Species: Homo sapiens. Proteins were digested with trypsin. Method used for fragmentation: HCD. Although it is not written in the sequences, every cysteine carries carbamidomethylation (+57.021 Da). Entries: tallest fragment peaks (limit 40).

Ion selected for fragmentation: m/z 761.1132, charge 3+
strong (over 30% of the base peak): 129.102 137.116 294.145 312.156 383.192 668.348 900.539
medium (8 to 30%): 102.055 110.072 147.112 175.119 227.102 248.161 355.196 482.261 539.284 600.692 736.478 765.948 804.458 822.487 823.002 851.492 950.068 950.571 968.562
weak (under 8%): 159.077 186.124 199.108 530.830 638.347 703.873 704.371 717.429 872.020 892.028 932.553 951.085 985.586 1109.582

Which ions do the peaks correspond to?
147.112  y1 +K
248.161  y2 +T
717.429  y8
804.458  y9 +S
932.553  y10 +K
530.830  y11++ +K
765.948  y15++
822.487  y16++ +I
872.020  y17++ +V
900.539  y18++ +G
950.068  y19++ +V
985.586  y20++ +A
312.156  b3 +[Gln->pyro-Glu]-QTV
383.192  b4 +A
482.261  b5 +V
539.284  b6 +G
638.347  b7 +V
129.102  y1-H2O
892.028  y18-NH3++
294.145  b3-H2O
355.196  a4
186.124  int. GK
102.055  imm(E)
950.571  y19++ isotope

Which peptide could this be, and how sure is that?
#1 [Gln->pyro-Glu]-QTVAVGVIKNVEKKSGGAGKVTK (99%)

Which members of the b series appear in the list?
b3, b4, b5, b6 and b7.

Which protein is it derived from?
Elongation factor 1-alpha 2 (EEF1A2, Q05639), residues 431 to 453.